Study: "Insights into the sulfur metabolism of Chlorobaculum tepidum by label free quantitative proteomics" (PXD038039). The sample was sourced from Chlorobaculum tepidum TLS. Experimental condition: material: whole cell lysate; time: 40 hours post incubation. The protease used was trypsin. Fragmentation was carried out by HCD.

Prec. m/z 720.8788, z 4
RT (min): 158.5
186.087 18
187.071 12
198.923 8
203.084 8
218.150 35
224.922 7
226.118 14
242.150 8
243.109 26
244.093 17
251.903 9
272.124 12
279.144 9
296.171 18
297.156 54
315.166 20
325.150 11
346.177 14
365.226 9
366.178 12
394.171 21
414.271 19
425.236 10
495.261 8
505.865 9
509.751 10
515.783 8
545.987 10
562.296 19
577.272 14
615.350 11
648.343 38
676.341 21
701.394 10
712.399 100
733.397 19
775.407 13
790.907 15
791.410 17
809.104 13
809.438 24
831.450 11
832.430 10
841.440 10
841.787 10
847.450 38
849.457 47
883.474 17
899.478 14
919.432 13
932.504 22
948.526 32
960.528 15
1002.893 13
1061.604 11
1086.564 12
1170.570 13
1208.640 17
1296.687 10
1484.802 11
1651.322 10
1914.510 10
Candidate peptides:
  ANGVNPVEHVVALDGLSM(+15.99)IVHPSNPVAK (confidence 99%)
Bonds covered: 16 of 27
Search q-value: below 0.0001
Source protein: Phosphate-binding protein (CT0895, Q8KDZ9)
Taxon: Chlorobaculum tepidum
Measured neutral mass: 2879.486 Da
Marked peaks: 186.09 [b2] | 218.15 [y2] | 243.11 [b3] | 325.15 [b4-NH3] | 366.18 [int(VEH)] | 414.27 [y4] | 425.24 [y8^2] | 562.30 [int(PVEHV)] | 615.35 [y6] | 648.34 [y12^2] | 701.39 [y14-CH4SO^2] | 712.40 [y7] | 733.40 [y14^2] | 790.91 [y15^2] | 791.41 [y15^2 iso1] | 809.10 [y23^3] | 809.44 [y23^3 iso1] | 831.45 [y8-H2O] | 832.43 [y8-NH3] | 847.45 [y16^2] | 849.46 [y8] | 932.50 [y18^2] | 948.53 [y9] | 1061.60 [y10] | 1208.64 [y11]